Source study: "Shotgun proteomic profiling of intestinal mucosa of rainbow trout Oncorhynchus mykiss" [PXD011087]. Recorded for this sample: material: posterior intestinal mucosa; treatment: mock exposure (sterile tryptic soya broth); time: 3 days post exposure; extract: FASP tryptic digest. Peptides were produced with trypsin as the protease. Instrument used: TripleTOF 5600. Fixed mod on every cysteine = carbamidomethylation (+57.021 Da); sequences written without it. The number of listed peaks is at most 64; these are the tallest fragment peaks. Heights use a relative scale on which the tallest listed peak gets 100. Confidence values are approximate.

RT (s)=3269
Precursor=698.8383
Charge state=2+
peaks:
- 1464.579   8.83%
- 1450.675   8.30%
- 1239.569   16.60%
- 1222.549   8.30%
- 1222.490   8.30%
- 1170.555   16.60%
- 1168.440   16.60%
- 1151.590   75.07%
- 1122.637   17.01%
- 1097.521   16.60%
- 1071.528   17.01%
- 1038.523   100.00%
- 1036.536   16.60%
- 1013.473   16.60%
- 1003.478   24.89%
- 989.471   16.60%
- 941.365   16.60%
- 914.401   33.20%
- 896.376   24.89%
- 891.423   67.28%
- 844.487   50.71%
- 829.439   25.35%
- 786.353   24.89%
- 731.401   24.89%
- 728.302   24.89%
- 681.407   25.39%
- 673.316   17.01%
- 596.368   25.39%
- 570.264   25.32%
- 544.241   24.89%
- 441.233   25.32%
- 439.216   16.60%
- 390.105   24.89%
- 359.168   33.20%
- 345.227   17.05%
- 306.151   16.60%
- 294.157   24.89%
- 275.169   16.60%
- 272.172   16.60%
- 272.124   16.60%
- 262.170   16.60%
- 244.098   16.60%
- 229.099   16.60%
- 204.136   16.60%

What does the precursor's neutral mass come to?
Computed: 1395.662 Da. Method: (m/z − 1.00728) × 2.

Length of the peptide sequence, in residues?
A total of 13 residues.

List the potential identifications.
1. NMLFCGTNIAAGK, very strong, 99%

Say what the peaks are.
1038.523: y10
1151.590: y11
891.423: y9
359.168: b3
731.401: y8
204.136: y2
275.169: y3

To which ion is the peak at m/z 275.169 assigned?
m/z 275.169: y3, the last 3 residues (AGK), charge 1+.

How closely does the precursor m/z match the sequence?
Theory gives m/z 698.8392; the error is then -1.3 ppm.